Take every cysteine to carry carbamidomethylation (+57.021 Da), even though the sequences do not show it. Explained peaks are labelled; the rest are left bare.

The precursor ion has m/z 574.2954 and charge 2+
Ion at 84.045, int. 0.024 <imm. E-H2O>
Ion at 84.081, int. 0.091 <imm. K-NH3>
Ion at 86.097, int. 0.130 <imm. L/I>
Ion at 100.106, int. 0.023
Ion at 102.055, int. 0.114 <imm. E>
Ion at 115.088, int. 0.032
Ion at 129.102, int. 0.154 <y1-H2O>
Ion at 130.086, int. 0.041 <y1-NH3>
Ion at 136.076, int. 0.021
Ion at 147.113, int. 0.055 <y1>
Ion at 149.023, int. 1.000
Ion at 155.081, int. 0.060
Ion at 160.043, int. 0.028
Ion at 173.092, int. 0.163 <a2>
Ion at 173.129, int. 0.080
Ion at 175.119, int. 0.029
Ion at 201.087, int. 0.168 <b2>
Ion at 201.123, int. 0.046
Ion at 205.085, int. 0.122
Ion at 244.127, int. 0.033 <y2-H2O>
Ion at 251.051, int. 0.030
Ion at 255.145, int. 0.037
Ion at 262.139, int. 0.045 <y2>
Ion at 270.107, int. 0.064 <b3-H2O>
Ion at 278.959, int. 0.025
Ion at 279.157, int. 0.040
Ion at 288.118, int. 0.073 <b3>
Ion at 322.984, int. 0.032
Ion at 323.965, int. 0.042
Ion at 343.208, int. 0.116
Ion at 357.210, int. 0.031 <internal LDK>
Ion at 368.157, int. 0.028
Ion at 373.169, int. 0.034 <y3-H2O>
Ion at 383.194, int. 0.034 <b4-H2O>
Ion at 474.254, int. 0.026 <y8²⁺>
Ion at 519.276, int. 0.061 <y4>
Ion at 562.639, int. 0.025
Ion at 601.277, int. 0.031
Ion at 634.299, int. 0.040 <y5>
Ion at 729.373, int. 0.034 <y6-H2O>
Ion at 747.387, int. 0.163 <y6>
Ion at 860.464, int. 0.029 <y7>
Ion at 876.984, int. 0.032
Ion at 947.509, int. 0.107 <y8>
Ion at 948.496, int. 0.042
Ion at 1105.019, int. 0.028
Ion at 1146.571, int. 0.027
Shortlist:
1. AESILDKEDK: very high, 99%
Elemental formula: C48H82N12O20
Theoretical neutral mass: 1146.5768 Da
Precursor error: -0.5 ppm
Matched intensity: 46%
Backbone bonds with an ion: 7 of 9
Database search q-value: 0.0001
Observed mass: 1146.576 Da
Stretches of unproven order: A1-E2, K7-E8

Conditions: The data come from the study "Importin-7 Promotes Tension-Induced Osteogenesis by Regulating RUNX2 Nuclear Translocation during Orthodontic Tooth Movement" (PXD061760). The biological material was derived from Rattus norvegicus. Recorded for this sample: material: bone marrow mesenchymal stem cells (lysate); pull-down: IgG control; extract: immunoprecipitate. The proteins had been digested by trypsin. The mass spectrometer used for acquisition was Q Exactive. Processing: isotope clusters collapsed and converted to charge 1; other peaks left as measured.